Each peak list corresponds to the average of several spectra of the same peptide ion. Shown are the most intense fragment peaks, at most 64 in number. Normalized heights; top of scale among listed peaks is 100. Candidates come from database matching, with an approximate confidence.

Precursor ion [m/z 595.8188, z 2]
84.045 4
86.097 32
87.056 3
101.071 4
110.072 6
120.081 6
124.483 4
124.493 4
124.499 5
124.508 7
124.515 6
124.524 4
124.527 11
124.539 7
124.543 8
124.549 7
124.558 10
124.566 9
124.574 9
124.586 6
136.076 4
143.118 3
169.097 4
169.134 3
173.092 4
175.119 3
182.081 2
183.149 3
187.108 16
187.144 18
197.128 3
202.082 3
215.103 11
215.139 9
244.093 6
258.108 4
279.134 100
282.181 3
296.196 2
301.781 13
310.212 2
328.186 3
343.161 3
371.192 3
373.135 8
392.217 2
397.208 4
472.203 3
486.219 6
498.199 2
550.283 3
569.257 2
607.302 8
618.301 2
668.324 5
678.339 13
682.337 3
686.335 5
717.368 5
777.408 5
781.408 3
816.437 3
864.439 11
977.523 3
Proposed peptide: TIVDQELLPY
P(correct): 0.99
Next best: none in contention
Species: Escherichia coli | Order taken from the database: T1-I2, V3-E6
Peak identities: y1 = 182.081, y2 = 279.134, y3 = 392.217, b2 = 215.139, b6 = 686.335, b2-H2O = 197.128, b3-H2O = 296.196, b6-H2O = 668.324, b7-H2O = 781.408, a2 = 187.144, int IVD = 328.186, int VDQ = 343.161, int QEL = 371.192, int DQE = 373.135, int VDQE = 472.203, int DQEL = 486.219, imm E-H2O = 84.045, imm L/I = 86.097, imm Q = 101.071, imm Y = 136.076

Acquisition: Sample origin: Escherichia coli. Fragmentation type: HCD.